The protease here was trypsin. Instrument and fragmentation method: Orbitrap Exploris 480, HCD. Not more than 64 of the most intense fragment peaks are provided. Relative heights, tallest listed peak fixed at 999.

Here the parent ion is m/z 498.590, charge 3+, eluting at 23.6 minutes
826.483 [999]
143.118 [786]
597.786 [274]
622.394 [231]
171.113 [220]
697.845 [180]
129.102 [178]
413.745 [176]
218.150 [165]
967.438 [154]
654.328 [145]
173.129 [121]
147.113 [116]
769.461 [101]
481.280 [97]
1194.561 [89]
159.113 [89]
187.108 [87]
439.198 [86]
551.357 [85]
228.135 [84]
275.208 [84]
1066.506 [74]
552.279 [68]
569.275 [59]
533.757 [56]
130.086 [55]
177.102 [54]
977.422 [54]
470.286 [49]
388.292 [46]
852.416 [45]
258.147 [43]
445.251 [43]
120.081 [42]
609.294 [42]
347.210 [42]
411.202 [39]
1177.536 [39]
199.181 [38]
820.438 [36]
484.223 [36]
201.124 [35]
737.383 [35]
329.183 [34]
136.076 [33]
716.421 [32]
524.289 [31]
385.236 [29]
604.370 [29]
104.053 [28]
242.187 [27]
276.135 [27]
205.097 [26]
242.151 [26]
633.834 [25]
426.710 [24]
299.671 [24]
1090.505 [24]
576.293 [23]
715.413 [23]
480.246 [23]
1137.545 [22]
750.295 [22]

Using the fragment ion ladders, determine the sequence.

A precursor at m/z 498.590 with charge 3+ means a neutral mass of 1492.748 Da.

The y series is read from the C-terminus and starts from water plus a proton (19.018):
y1 147.113: +128.095 = K
y2 218.150: +71.037 = A
y4 480.246: +262.096 = a gap consistent with D + F, or M + M
y5 609.294: +129.048 = E
y6 737.383: +128.089 = K
y7 852.416: +115.033 = D
y8 967.438: +115.022 = D
y9 1066.506: +99.068 = V
y10 1137.545: +71.039 = A
y11 1194.561: +57.016 = G
Remainder from the last y ion to MH+: 299.19 = a stretch of undetermined residues

Together the steps give {299.19}GAVDDKE{262.096}AK, with each open stretch written as its mass.

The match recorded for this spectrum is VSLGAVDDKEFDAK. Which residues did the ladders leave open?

Gap 299.19 -> VSL (299.185)
Gap 262.096 -> FD (262.095)
Whole peptide: calculated 1492.741 Da, measured 1492.748.

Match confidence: 99%
Labelled peaks:
- imm. F, 120.081
- y1-H2O+, 129.102
- y1-NH3+, 130.086
- y1+, 147.113
- a2+, 159.113
- b2+, 187.108
- y2-NH3+, 201.124
- y2+, 218.150
- int LGA, 242.151
- int SLG, 258.147
- int SLGA, 329.183
- y7++, 426.710
- y4+, 480.246
- y8++, 484.223
- y9++, 533.757
- y10++, 569.275
- y11++, 597.786
- y5+, 609.294
- y12++, 654.328
- y13++, 697.845
- y6+, 737.383
- y7+, 852.416
- y8+, 967.438
- y9+, 1066.506
- y10+, 1137.545
- y11-NH3+, 1177.536
- y11+, 1194.561
Further peaks fit a co-eluting peptide: GIGFAYIKK (2+, m/z 498.80): b2+ 171.113, b3+ 228.135, y2+ 275.208, y3+ 388.292, y4+ 551.357, y5+ 622.394, y6+ 769.461, y7+ 826.483